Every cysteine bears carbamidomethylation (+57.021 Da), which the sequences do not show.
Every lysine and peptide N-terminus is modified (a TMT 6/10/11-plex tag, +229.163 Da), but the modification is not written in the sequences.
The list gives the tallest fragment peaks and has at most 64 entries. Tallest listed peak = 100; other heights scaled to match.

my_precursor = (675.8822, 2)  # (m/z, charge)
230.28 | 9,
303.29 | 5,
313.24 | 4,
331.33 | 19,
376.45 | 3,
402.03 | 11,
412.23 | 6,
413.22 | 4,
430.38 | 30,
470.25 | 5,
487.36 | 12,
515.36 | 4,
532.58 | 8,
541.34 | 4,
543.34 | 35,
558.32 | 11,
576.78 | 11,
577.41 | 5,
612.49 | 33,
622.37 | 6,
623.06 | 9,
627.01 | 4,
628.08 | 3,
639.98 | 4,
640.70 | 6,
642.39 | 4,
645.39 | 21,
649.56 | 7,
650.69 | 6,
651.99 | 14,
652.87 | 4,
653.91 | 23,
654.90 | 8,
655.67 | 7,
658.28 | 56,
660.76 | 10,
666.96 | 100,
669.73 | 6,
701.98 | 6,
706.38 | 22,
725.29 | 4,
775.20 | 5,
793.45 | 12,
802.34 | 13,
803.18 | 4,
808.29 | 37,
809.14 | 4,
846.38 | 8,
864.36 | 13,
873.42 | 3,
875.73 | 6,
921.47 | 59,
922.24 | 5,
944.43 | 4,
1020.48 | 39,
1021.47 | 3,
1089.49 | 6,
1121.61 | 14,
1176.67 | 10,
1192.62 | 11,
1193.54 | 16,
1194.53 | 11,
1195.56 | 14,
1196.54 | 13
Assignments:
mz,ion
303.29,a1
331.33,b1
430.38,b2 or y4
470.25,y5-NH3
487.36,y5
515.36,a3
541.34,y6-NH3
543.34,b3
558.32,y6
645.39,y7
666.96,prec-H2O++
706.38,b4
793.45,b5
808.29,y8
809.14,y8 M+1
846.38,b6-H2O
864.36,b6
921.47,y9
1020.48,y10
1021.47,y10 M+1
1089.49,b9
1176.67,b10
Proposed peptide: TVIYSAGPASR - 0.99
Precursor mass error: -0.6 ppm | Explained intensity: 53% | Residues the ladder does not order: G7-A9

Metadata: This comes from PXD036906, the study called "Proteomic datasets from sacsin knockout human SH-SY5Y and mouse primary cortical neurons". The sample derives from Mus musculus. Digested with trypsin. Fragmentation = CID. Fragment tolerance: 0.5 m/z.